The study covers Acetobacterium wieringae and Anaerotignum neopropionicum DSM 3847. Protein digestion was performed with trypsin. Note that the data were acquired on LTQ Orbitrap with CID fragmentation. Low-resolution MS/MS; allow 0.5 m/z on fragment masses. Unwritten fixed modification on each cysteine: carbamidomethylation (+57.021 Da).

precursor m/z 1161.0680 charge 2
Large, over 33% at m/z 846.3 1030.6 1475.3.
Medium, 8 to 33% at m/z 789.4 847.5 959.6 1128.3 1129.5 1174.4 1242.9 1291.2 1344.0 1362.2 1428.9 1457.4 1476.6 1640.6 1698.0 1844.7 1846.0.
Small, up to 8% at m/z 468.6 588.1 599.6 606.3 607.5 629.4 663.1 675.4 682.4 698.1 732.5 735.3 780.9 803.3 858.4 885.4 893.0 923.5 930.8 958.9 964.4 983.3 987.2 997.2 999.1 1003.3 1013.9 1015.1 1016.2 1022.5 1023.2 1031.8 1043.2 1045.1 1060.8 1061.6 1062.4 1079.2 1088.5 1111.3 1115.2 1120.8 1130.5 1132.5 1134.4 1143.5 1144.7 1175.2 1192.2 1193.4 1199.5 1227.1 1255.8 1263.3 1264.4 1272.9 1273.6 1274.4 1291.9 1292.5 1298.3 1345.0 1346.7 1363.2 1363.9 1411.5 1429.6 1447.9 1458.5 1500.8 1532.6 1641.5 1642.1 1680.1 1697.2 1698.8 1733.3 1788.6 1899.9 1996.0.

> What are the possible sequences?
EM[Oxidation]AEFGPDWIVAIGGGSALDAAK (secure)

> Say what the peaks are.
588.1: y6
675.4: y7
789.4: y9
846.3: y10
959.6: y11
1030.6: y12
1129.5: y13
1428.9: y15
1640.6: y17
1698.0: y18
1844.7: y19
1079.2: b9
1192.2: b10
1291.2: b11
1362.2: b12
1475.3: b13
1532.6: b14
606.3: b5-18
663.1: b6-18
1174.4: b10-18
1457.4: b13-18
607.5: b5-18 iso1
847.5: y10 iso1
1031.8: y12 iso1
1130.5: y13 iso1
1193.4: b10 iso1
1363.2: b12 iso1
1458.5: b13-18 iso1
1641.5: y17 iso1
1698.8: y18 iso1

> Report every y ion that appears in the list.
y6, y7, y9, y10, y11, y12, y13, y15, y17, y18 and y19.